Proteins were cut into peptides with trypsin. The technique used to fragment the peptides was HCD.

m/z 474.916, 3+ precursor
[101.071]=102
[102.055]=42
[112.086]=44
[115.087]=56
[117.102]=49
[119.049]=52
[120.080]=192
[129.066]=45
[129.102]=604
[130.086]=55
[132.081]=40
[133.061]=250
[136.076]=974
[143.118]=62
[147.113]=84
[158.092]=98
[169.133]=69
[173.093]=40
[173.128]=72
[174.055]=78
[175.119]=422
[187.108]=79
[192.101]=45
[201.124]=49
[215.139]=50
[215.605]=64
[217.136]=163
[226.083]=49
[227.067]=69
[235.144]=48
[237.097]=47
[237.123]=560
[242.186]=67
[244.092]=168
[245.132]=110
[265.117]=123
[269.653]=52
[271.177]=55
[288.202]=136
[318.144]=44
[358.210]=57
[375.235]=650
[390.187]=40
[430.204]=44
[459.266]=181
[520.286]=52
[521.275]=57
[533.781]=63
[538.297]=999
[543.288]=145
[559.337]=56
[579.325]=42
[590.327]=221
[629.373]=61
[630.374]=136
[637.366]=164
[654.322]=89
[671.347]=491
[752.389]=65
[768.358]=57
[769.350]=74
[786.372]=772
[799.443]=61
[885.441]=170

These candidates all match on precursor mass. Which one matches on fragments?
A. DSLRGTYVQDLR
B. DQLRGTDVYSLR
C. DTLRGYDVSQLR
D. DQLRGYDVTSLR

B (DQLRGTDVYSLR). Matched b and y ions stand at 2 for A, 13 for B, 3 for C and 6 for D.

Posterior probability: 99%
Fragment ions: y4 (538.297), Imm-Y (136.076), b7 (786.372), y3 (375.235), b6 (671.347), y1 (175.119), y10^2 (590.327), b8 (885.441), b2 (244.092), y5 (637.366), y2 (288.202), Imm-Q (101.071), y1-NH3 (158.092), b6-NH3 (654.322), b7-NH3 (769.350), internal SL-CO (173.128), b2-NH3 (227.067), y6 (752.389), y9^2 (533.781), b7-H2O (768.358), y4-NH3 (521.275), y3-NH3 (358.210), y2-NH3 (271.177), y4^2 (269.653), y4-H2O (520.286), b2-H2O (226.083), internal SL (201.124), Imm-R-NH3 (112.086), internal RGTD (430.204)